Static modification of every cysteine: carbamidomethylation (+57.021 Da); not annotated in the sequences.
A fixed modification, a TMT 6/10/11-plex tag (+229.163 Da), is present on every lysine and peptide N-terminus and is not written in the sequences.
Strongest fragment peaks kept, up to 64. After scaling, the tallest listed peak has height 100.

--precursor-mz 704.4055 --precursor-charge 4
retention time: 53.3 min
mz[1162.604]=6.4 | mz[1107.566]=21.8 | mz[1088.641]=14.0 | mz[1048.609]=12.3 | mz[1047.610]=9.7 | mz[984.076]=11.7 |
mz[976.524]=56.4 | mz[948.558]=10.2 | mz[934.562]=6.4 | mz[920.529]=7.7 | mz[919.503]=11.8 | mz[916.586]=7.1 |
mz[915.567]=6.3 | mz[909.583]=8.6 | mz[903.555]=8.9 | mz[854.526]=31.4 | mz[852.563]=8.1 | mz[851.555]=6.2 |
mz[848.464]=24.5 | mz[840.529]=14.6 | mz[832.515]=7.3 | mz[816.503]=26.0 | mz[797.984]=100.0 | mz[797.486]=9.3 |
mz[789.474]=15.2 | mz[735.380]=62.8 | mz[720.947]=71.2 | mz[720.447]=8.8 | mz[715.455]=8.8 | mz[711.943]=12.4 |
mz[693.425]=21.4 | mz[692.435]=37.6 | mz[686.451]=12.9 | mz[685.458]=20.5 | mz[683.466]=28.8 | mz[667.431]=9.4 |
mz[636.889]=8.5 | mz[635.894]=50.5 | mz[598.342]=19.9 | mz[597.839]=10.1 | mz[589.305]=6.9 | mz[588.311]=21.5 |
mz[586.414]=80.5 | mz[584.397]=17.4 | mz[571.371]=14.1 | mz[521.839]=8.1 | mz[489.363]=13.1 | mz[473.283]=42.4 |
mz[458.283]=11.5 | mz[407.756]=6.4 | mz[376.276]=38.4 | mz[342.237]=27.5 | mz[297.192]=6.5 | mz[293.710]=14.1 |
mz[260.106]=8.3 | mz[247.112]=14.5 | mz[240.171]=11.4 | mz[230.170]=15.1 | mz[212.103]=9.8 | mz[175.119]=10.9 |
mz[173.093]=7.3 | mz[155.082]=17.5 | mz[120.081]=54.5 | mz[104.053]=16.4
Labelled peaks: {"b12++": 797.984, "b10++": 720.947, "y6": 735.380, "y9": 976.524, "imm(F)": 120.081, "b8++": 635.894, "y4": 473.283, "b9++": 692.435, "b13++": 854.526, "y7": 848.464, "y10": 1107.566, "y5": 588.311, "int. GP": 155.082, "imm(M)": 104.053, "b12-NH3++": 789.474, "cleaved tag": 230.170, "b7++": 571.371, "b10-H2O++": 711.943, "y8": 919.503, "b16++": 984.076, "y1": 175.119, "b15++": 948.558, "int. GPG": 212.103, "int. MGA": 260.106, "b6++": 521.839}
Leading candidate: TGKPLSVELGPGIMGAIFDGIQR
P(correct): 99%
PTMs: only the fixed ones
Molecular formula: C121[13C]8H214N30[15N]2O35S
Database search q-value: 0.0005
Precursor neutral mass: 2813.593 Da
Stretches of unproven order: T1-S6, P11-G12, G20-Q22

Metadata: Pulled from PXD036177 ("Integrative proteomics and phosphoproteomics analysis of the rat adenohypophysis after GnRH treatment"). The sample under study is from Rattus norvegicus. The sample: material: adenohypophysis; multiplexed conditions: negative control and GnRH (gonadorelin) treated. Enzymatic digestion was performed using trypsin. Measured on Q Exactive HF (HCD).